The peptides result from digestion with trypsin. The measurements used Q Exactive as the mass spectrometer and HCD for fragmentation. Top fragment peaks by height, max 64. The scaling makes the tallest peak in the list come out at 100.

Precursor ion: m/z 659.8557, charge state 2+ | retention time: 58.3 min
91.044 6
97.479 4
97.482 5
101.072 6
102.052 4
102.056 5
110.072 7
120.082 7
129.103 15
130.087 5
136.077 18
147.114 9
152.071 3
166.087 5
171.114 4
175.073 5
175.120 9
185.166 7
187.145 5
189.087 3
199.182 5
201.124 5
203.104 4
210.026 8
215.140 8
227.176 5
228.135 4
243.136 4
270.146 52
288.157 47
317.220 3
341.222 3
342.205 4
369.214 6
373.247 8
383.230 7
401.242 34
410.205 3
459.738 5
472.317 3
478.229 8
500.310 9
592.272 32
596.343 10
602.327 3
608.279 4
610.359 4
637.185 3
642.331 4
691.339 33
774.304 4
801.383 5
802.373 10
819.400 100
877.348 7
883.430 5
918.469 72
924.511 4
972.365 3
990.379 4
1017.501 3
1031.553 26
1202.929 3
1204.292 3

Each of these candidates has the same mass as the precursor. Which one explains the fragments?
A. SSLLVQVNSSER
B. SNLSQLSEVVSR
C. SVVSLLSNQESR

Best fit: A
Totals of matched b and y ions: 13 for A, 1 for B and 1 for C.

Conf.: high, 99%
Peak assignments: Q immonium (101.072) | E immonium (102.056) | b2 (175.073) | y1 (175.120) | int(LL-CO) (199.182) | int(SL) (201.124) | int(LL) (227.176) | int(VQ) (228.135) | b3-H2O (270.146) | b3 (288.157) | int(LVQ) (341.222) | a4 (373.247) | b4-H2O (383.230) | b4 (401.242) | y7²⁺ (410.205) | y8²⁺ (459.738) | a5 (472.317) | y4 (478.229) | b5 (500.310) | y5 (592.272) | b6-H2O (610.359) | y6 (691.339) | y7-H2O (801.383) | y7-NH3 (802.373) | y7 (819.400) | y8 (918.469) | y9 (1031.553)